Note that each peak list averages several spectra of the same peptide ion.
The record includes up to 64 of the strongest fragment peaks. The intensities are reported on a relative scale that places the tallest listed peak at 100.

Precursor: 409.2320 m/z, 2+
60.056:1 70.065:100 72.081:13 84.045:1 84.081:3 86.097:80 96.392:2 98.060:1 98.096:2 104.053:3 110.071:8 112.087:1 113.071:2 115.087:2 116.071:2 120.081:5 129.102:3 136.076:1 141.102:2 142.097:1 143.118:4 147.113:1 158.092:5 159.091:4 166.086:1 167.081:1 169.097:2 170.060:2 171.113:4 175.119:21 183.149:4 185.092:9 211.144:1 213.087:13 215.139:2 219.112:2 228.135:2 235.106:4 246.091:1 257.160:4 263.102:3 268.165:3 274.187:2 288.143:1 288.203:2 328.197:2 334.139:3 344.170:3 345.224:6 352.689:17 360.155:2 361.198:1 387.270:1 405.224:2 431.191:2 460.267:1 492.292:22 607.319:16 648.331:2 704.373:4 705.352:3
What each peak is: 70.065 Imm-P, 72.081 Imm-V, 86.097 Imm-L/I, 112.087 Imm-R-NH3, 120.081 Imm-F, 143.118 internal-AV-CO, 158.092 y1-NH3+, 171.113 internal-AV, 175.119 y1+, 183.149 a2+, 185.092 internal-PD-CO, 211.144 b2+, 213.087 internal-PD, 219.112 internal-FA, 235.106 internal-DF-CO, 257.160 y2-NH3+, 263.102 internal-DF, 274.187 y2+, 328.197 y3-NH3+, 334.139 internal-DFA, 345.224 y3+, 352.689 y6++, 360.155 internal-PDF, 431.191 internal-PDFA, 492.292 y4+, 607.319 y5+, 704.373 y6+
Best candidate: LPDFAVR (confident, 99%)
Chemical formula: C38H60N10O10
Intensity explained: 83%
Species: Escherichia coli
Order taken from the database: none

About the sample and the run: Organism of origin: Escherichia coli. The method of fragmentation was HCD.